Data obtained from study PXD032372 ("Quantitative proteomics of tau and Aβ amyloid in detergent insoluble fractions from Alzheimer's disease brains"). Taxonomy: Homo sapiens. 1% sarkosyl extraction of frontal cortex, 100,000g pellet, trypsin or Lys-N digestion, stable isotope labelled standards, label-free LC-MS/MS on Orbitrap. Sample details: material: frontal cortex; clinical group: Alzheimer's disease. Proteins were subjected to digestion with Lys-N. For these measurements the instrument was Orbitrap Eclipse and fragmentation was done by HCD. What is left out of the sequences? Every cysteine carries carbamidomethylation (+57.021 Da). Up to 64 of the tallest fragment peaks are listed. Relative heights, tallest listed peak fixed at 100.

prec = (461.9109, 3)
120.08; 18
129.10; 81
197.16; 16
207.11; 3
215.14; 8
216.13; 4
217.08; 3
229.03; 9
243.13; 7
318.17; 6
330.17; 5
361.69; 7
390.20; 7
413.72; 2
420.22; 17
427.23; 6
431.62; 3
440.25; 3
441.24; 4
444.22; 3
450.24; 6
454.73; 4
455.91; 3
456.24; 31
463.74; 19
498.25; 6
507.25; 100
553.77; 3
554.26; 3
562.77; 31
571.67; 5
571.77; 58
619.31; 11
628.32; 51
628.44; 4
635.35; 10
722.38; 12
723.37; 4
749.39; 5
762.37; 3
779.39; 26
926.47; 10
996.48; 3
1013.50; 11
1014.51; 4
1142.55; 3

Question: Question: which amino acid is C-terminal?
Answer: S (serine).

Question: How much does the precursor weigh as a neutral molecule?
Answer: The value is 1382.711 Da, the product of (m/z − 1.00728) and 3.

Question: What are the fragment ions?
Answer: 420.22 is y4+, 507.25 is y5+ +S, 635.35 is y6+ +K, 318.17 is y6++, 722.38 is y7+ +S, 361.69 is y7++, 779.39 is y8+ +G, 390.20 is y8++, 926.47 is y9+ +F, 463.74 is y9++, 1013.50 is y10+ +S, 1142.55 is y11+ +E, 571.77 is y11++, 628.32 is y12++ +I, 749.39 is b7+, 762.37 is y8-NH3+, 454.73 is y9-H2O++, 996.48 is y10-NH3+, 498.25 is y10-H2O++, 562.77 is y11-H2O++, 619.31 is y12-H2O++, 440.25 is b4-H2O+, 441.24 is b4-NH3+, 455.91 is parent-H2O+++, 456.24 is parent-NH3+++, 215.14 is internal IE-CO, 216.13 is internal SK, 217.08 is internal ES, 243.13 is internal IE, 330.17 is internal IES, 120.08 is F immonium

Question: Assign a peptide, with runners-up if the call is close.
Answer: KIESFGSKSGRTS
ID confidence: 0.99

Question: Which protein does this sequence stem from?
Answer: Peptidyl-prolyl cis-trans isomerase F, mitochondrial (PPIF, P30405), residues 183 to 195.

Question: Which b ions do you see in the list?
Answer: b7.

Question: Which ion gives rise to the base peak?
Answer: The m/z 507.25 peak is y5+, meaning the last 5 residues (SGRTS), charge 1+.

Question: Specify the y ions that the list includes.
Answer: y4, y5, y6, y7, y8, y9, y10, y11 and y12.